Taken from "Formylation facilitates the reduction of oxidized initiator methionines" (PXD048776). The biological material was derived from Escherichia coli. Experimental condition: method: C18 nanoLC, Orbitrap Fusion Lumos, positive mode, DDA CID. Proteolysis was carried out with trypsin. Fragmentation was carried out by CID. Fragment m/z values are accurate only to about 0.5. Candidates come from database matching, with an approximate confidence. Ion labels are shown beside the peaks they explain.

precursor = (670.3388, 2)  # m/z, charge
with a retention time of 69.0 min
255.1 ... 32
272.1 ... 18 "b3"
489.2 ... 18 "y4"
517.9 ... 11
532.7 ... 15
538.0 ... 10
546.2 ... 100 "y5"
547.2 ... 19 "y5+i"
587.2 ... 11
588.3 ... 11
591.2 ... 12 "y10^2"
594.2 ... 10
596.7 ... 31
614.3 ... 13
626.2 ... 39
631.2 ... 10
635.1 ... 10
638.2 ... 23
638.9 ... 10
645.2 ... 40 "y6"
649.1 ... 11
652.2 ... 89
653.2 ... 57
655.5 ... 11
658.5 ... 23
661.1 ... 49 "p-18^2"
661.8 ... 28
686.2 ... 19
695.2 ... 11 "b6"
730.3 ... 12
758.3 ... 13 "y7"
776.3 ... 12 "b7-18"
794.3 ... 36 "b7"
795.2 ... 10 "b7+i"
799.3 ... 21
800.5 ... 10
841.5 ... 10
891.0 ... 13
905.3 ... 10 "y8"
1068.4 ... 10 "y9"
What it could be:
  TGLM(diox)M(ox)LVGSINR	good, 90%
Elemental formula: C54H98N16O19S2; Calculated mass: 1338.6636 Da; Error: -0.4 ppm; Matched intensity: 40%; Protein match: Type II NADH:quinone oxidoreductase (ndh, P00393); Species: Escherichia coli